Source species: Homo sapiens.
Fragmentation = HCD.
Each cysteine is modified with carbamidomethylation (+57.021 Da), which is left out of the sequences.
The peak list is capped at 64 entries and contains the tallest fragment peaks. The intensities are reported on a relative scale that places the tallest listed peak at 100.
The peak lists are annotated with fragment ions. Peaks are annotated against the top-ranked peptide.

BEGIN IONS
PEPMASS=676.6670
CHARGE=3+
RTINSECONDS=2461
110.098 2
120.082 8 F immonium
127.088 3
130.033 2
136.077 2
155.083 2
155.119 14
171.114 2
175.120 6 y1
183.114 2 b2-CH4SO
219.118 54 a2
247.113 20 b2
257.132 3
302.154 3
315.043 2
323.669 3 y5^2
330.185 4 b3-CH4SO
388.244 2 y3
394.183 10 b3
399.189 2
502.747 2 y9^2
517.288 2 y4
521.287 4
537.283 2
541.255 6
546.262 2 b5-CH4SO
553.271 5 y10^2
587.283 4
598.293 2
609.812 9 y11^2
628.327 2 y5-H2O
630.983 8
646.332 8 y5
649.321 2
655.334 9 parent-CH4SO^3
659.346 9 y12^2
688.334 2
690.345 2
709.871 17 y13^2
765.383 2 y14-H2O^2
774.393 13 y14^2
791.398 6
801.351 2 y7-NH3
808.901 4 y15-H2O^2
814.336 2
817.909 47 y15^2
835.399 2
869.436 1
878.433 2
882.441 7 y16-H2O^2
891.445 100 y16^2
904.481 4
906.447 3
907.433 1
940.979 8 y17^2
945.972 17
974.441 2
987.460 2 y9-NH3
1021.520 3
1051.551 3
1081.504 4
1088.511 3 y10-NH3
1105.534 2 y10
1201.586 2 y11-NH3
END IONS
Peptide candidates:
  M[Oxidation]VFSETVITSVGDEEGRR	secure
Precursor mass error: +8.0 ppm
Intensity explained: 76%
Bonds covered: 13 of 17
Protein: Dickkopf-related protein 3 (DKK3, Q9UBP4)
Residues: 126-143
Taxon: Homo sapiens
Precursor neutral mass: 2026.979 Da